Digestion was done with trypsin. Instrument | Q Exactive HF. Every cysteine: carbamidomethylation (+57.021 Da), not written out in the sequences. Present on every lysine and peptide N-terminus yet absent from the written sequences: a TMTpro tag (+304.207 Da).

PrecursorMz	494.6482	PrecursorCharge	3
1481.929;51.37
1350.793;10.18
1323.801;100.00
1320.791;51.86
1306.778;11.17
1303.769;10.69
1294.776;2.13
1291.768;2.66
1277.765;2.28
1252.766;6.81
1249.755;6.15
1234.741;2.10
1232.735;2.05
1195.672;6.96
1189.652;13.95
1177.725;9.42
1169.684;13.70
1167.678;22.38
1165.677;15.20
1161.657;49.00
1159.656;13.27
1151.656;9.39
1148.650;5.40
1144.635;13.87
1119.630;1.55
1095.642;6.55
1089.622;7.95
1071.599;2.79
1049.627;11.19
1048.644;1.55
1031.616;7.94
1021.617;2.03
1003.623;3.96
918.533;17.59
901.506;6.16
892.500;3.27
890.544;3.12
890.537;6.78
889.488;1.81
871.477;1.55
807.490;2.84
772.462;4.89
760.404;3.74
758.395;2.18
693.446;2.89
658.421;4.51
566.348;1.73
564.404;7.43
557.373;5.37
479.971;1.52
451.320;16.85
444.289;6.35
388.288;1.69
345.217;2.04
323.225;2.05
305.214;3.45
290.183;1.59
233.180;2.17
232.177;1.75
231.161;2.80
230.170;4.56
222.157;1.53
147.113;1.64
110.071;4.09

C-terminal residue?
That is lysine (K).

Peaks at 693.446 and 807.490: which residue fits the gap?
The spacing of 114.044 matches asparagine (N), whose residue mass is 114.043.

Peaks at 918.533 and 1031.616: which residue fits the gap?
The residue matching the gap of 113.083 is leucine or isoleucine (L/I), residue mass 113.084.

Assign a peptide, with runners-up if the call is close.
RLTNELK
Confidence: 0.99

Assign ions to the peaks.
231.161 -> b1++, 305.214 -> intact tag, 451.320 -> y1, 557.373 -> b2-NH3, 564.404 -> y2, 658.421 -> b3-NH3, 693.446 -> y3, 772.462 -> b4-NH3, 807.490 -> y4, 890.537 -> a5, 901.506 -> b5-NH3, 918.533 -> b5, 1003.623 -> a6, 1021.617 -> y6, 1031.616 -> b6, 1481.929 -> parent

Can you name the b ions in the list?
b1, b5 and b6.

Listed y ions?
y1, y2, y3, y4 and y6.